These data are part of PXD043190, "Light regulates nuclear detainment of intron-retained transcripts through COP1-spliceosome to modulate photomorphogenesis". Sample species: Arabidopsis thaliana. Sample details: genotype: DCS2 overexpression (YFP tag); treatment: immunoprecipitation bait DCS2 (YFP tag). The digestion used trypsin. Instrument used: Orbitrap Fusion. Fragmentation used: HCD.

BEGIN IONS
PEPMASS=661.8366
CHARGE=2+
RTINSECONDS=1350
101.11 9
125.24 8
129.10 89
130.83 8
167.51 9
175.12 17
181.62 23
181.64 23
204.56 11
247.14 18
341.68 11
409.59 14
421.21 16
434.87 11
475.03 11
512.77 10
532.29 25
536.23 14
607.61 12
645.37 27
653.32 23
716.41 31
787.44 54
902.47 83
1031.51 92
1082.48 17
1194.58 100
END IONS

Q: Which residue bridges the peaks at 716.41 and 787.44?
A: The spacing comes out at 71.03. That corresponds to alanine (A), residue mass 71.04.

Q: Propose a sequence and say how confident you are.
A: KYEDAALQTQR, high

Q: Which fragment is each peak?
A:
a1 101.11
y1 175.12
b3 421.21
y4 532.29
b4 536.23
y5 645.37
prec-NH3^2+ 653.32
y6 716.41
y7 787.44
y8 902.47
y9 1031.51
y10 1194.58

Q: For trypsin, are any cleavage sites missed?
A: 1 missed, following K1.

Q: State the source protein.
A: ABC transporter B family member 25, mitochondrial (ABCB25, Q9LVM1), residues 371 to 381 (shared; other genes: 1).

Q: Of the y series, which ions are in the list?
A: y1, y4, y5, y6, y7, y8, y9 and y10.

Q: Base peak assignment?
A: The signal at m/z 1194.58 is annotated y10: the last 10 residues (YEDAALQTQR), charge 1+.